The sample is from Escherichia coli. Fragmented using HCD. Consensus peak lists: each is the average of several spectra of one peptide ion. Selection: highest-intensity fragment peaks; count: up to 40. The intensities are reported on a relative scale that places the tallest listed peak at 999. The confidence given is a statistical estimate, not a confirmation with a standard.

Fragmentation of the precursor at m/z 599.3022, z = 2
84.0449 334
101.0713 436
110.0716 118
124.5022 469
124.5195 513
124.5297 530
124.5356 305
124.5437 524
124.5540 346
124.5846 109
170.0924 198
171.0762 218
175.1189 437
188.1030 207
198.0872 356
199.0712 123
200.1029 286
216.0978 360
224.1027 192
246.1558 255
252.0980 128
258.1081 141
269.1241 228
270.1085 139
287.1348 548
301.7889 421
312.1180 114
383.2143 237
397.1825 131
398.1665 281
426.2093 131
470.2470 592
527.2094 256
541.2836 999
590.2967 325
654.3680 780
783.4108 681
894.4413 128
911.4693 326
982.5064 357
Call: QSAQELASHAR, confident, 99%
Elemental formula: C48H80N18O18
Calculated monoisotopic mass: 1196.5898 Da
Matched intensity: 68%
Bonds covered: 9 of 10
From protein: Glutathione-regulated potassium-efflux system ancillary protein KefG (kefG, P0A756)
Organism: Escherichia coli
Assignments: 175.1189 [y1], 246.1558 [y2], 383.2143 [y3], 470.2470 [y4], 541.2836 [y5], 654.3680 [y6], 783.4108 [y7], 911.4693 [y8], 982.5064 [y9], 216.0978 [b2], 287.1348 [b3], 894.4413 [y8-NH3], 198.0872 [b2-H2O], 199.0712 [b2-NH3], 269.1241 [b3-H2O], 270.1085 [b3-NH3], 397.1825 [b4-H2O], 398.1665 [b4-NH3], 527.2094 [b5-NH3], 101.0713 [a1], 188.1030 [a2], 590.2967 [parent-H2O++], 200.1029 [internal AQ], 258.1081 [internal QE], 84.0449 [imm. E-H2O], 110.0716 [imm. H]